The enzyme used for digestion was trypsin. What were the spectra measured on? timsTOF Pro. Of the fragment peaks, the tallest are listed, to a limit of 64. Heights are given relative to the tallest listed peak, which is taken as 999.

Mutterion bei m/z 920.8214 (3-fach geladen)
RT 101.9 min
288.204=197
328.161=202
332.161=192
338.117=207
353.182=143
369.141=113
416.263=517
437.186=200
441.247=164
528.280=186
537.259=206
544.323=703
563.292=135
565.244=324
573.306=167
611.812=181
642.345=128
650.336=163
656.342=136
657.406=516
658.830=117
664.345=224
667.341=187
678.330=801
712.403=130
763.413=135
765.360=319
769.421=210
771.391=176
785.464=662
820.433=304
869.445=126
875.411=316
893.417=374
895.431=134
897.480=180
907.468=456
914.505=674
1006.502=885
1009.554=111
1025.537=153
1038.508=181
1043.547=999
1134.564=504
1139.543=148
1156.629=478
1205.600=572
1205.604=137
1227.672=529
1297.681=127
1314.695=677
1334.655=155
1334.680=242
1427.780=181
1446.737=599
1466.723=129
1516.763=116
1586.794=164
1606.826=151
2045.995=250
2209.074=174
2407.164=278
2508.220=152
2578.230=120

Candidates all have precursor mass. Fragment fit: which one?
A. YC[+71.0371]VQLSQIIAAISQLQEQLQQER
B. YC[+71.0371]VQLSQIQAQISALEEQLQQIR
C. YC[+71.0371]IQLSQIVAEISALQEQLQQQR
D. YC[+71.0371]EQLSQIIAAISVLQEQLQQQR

B; YC[+71.0371]VQLSQIQAQISALEEQLQQIR. b and y ions matched: 8 for A, 21 for B, 1 for C and 1 for D.

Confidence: confident, 99%
Fragment ions:
- 288.204: y2
- 416.263: y3
- 544.323: y4
- 657.406: y5
- 785.464: y6
- 914.505: y7
- 1043.547: y8
- 1156.629: y9
- 1227.672: y10
- 1314.695: y11
- 1427.780: y12
- 338.117: b2
- 437.186: b3
- 565.244: b4
- 678.330: b5
- 765.360: b6
- 893.417: b7
- 1006.502: b8
- 1134.564: b9
- 1205.600: b10
- 1446.737: b12
- 897.480: y7-NH3
- 1025.537: y8-H2O
- 1297.681: y11-NH3
- 769.421: y13-H2O++
- 875.411: b7-H2O
- 1586.794: b14-H2O
- 650.336: a5
- 328.161: QAQ internal
- 441.247: QIQA internal